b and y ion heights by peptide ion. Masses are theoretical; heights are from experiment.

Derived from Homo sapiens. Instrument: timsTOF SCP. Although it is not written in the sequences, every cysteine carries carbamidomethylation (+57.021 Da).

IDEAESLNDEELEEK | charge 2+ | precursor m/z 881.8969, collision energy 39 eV
229.118  478 <b2>
276.155  464 <y2>
358.161  706 <b3>
405.198  457 <y3>
429.198  685 <b4>
518.282  685 <y4>
558.241  999 <b5>
645.273  435 <b6>
647.325  492 <y5>
758.357  571 <b7>
776.367  549 <y6>
872.400  599 <b8>
891.394  71 <y7>
987.427  421 <b9>
1005.437  799 <y8>
1116.469  442 <b10>
1118.521  164 <y9>
1205.553  150 <y10>
1487.638  428 <b13>

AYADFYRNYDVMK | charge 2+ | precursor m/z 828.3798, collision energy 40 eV
278.153  862 <y2>
306.145  999 <b3>
377.222  902 <y3>
769.355  612 <y6>
1001.448  991 <b8>
1279.538  838 <b10>
1378.606  153 <b11>

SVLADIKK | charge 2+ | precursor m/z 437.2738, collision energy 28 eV
275.208  648 <y2>
388.292  429 <y3>
486.256  578 <b5>
503.319  281 <y4>
574.356  999 <y5>
687.440  765 <y6>
786.508  453 <y7>

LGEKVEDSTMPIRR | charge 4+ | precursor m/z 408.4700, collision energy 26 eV
430.742  534 <y7^2>
444.304  324 <y3>
488.256  999 <y8^2>
541.357  596 <y4>
552.777  879 <y9^2>
602.311  366 <y10^2>
656.361  523 <b6>
666.359  826 <y11^2>
672.397  460 <y5>
860.477  335 <y7>
959.468  377 <b9>
1104.547  298 <y9>

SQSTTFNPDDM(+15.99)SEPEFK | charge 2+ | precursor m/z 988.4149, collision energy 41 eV
520.277  657 <y4>
652.294  999 <b6>
883.387  601 <y7>
1210.493  546 <y10>
1471.605  555 <y12>

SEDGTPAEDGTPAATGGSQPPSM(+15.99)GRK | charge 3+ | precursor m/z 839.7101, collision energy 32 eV
332.109  311 <b3>
389.130  341 <b4>
394.708  664 <y7^2>
490.178  699 <b5>
587.231  282 <b6>
609.798  799 <y12^2>
658.268  523 <b7>
779.886  405 <y16^2>
787.310  300 <b8>
788.408  500 <y7>
865.910  681 <y18^2>
930.431  817 <y19^2>
965.950  505 <y20^2>
1014.476  999 <y21^2>

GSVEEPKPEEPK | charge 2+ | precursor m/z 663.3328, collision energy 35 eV
244.166  999 <y2>
373.172  466 <b4>
502.214  410 <b5>
502.251  179 <y4>
599.267  492 <b6>
599.304  266 <y5>
727.362  543 <b7>
727.398  461 <y6>
824.415  236 <b8>
824.451  656 <y7>
953.457  230 <b9>
953.494  215 <y8>
1082.500  533 <b10>
1082.536  343 <y9>

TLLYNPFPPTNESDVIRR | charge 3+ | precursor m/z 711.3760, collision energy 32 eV
328.223  399 <b3>
593.812  53 <y10^2>
605.329  457 <b5>
642.339  999 <y11^2>
715.873  505 <y12^2>
764.399  473 <y13^2>
821.421  600 <y14^2>
902.952  457 <y15^2>
959.495  526 <y16^2>